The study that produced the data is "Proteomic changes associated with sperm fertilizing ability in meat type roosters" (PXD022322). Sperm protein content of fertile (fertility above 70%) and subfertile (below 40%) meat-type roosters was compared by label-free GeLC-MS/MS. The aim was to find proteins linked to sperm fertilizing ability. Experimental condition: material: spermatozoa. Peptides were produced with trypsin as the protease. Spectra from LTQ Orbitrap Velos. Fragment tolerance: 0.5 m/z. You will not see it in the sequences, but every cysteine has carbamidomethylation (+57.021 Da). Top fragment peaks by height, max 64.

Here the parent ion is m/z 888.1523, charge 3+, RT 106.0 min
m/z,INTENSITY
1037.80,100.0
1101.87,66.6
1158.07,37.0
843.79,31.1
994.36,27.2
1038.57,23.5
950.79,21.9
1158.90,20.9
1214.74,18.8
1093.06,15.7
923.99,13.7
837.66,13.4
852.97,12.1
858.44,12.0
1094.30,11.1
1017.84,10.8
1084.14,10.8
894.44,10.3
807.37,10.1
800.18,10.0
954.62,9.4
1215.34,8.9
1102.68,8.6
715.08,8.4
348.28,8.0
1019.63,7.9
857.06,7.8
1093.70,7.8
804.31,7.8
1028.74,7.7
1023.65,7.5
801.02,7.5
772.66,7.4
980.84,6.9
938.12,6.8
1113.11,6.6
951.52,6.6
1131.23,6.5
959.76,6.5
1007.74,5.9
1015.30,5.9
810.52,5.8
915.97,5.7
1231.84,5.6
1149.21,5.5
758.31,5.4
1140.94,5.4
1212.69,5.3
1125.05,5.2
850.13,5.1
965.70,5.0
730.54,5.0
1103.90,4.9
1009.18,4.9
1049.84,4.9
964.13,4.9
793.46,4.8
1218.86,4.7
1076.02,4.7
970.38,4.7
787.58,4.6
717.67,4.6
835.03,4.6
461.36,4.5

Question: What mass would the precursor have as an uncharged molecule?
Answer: It is 2661.435 Da, since (m/z − 1.00728) × 3 gives that value.

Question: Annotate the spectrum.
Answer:
715.08 → y_12²⁺
800.18 → y_14²⁺
843.79 → y_15²⁺
894.44 → y_16²⁺
950.79 → y_17²⁺
994.36 → y_18²⁺
1037.80 → y_19²⁺
1101.87 → y_20²⁺
1158.07 → y_21²⁺
1214.74 → y_22²⁺
348.28 → b_3
461.36 → b_4
858.44 → b_8-H2O

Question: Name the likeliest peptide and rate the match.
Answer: AYLLQSSLTSGLNLYDHLVNVLTK (99%)

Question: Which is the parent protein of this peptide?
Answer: Radial spoke head component 4A (LOC107049033, A0A8V0YSE6), residues 149 to 172.